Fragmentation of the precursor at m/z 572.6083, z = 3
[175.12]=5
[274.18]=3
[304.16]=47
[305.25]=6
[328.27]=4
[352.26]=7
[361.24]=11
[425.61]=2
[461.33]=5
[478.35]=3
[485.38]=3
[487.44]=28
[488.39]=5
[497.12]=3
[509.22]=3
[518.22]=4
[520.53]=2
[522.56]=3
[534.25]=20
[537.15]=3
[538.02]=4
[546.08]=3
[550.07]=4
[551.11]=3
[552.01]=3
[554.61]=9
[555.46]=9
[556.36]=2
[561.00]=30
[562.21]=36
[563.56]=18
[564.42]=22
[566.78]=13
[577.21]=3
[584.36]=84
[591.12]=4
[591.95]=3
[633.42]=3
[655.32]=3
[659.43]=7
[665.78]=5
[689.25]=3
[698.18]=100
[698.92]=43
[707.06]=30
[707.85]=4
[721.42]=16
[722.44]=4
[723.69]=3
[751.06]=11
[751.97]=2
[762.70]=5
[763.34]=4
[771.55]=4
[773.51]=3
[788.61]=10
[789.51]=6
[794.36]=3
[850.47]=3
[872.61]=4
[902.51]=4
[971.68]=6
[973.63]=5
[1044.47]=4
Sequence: QSGIFRENEHVDER (0.99)
Intensity explained: 32%; Backbone bonds with an ion: 8 of 13; Order not fixed by the main ion series: G3-I4, F5-R6, E7-E9, V11-D12
Assignments: {"y1": 175.12, "y2": 304.16, "y4": 518.22, "y5": 655.32, "y10^2": 665.78, "y12^2": 751.06, "y13^2": 794.36, "b6": 689.25, "b12^2": 707.06, "b13^2": 771.55, "b12-H2O^2 or b12-NH3^2": 698.18, "precursor-H2O^3": 566.78}

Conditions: Origin (species): Staphylococcus aureus subsp. aureus str. Newman. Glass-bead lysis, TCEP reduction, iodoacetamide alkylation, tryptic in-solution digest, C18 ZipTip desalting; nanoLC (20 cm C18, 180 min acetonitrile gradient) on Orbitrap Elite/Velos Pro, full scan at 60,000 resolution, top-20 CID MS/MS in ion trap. Recorded for this sample: strain: Newman; material: cells; medium: chemically defined medium without methionine; treatment: methionine addition after methionine deprivation; dose: 10 mM methionine; time: 60 min after methionine addition; method: Orbitrap Elite, label-free. Peptides were produced with trypsin as the protease. The method of fragmentation was CID. Low-resolution MS/MS; allow 0.5 m/z on fragment masses.